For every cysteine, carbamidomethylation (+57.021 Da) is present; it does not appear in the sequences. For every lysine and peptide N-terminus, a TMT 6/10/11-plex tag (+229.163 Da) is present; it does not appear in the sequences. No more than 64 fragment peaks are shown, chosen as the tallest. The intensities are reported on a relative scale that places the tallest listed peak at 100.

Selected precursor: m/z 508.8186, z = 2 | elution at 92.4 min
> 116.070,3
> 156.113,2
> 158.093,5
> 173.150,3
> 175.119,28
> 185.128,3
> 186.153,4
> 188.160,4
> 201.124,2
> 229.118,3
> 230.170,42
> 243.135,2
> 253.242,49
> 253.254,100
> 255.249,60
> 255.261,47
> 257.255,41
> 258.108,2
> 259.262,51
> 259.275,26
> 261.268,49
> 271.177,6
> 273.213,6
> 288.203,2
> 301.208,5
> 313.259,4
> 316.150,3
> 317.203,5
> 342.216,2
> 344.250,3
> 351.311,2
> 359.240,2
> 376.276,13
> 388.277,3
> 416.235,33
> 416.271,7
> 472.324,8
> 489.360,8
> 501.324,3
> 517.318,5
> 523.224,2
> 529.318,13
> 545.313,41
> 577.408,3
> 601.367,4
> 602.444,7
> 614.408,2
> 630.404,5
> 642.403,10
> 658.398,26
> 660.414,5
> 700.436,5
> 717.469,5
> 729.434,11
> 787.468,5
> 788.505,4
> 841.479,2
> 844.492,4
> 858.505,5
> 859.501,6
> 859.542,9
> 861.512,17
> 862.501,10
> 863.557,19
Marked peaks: cleaved tag (230.170) | b3 (545.313) | y1 (175.119) | b4 (658.398) | b5 (729.434) | y4 (472.324) | b2 (416.271) | y2-NH3 (271.177) | y6 (700.436) | y1-NH3 (158.093) | b1 (317.203) | a3 (517.318) | a4 (630.404) | y5 (601.367) | a2 (388.277) | y3 (359.240) | y2 (288.203) | y3-NH3 (342.216)
Best candidate: SVELAIR (99%)
PTMs: only the fixed ones | Molecular formula: C42[13C]4H82N11[15N]O13 | Calculated monoisotopic mass: 1015.6229 Da | Explained intensity: 24% | Cleavages seen: 6 of 6 | Neutral mass: 1015.623 Da

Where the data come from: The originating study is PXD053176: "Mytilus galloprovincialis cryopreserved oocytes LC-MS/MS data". This one is from Mytilus galloprovincialis. Sample conditions: material: oocytes; multiplexed conditions: seawater control, DMSO 1.5 M, ethylene glycol 1.5 M, each cryoprotectant with flash freezing or monitored slow freezing; fraction: 4. The digesting enzyme was trypsin. Spectra were acquired on LTQ Orbitrap Elite.